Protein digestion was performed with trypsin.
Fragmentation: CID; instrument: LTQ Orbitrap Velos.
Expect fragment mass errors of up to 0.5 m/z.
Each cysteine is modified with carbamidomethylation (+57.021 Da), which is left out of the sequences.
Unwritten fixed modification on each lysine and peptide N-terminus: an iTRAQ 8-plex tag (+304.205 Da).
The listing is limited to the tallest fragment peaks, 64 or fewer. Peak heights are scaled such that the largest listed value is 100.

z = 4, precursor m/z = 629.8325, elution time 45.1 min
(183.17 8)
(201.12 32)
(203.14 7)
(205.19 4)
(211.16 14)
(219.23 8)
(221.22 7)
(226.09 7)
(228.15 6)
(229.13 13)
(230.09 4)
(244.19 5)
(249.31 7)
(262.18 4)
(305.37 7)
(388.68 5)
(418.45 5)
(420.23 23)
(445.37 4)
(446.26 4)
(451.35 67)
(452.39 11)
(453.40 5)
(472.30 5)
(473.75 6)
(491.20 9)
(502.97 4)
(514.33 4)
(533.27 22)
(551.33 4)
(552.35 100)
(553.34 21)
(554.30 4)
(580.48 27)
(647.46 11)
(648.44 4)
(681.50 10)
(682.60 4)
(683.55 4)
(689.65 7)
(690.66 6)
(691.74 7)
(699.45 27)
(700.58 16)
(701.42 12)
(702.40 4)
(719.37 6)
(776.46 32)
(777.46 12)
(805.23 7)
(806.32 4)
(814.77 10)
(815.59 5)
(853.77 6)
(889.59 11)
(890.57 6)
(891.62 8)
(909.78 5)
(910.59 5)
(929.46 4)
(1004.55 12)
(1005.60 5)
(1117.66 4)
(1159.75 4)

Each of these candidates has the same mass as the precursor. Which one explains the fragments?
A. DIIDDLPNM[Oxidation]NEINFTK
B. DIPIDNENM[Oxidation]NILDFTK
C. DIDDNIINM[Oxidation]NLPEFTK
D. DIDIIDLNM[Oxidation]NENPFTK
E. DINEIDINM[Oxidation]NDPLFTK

Answer E: DINEIDINM[Oxidation]NDPLFTK. Count the b and y ions that match: 6 for A, 7 for B, 7 for C, 8 for D and 14 for E.

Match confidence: firm
Matched peaks: y1 (451.35); y2 (552.35); y3 (699.45); y11++ (814.77); b1 (420.23); b2 (533.27); b3 (647.46); b4 (776.46); b5 (889.59); b6 (1004.55); b7 (1117.66); y3-H2O (681.50); y5-H2O (891.62); y1 isotope (452.39); y2 isotope (553.34); b3 isotope (648.44); y3-H2O isotope (682.60); b4 isotope (777.46); b5 isotope (890.57); b6 isotope (1005.60)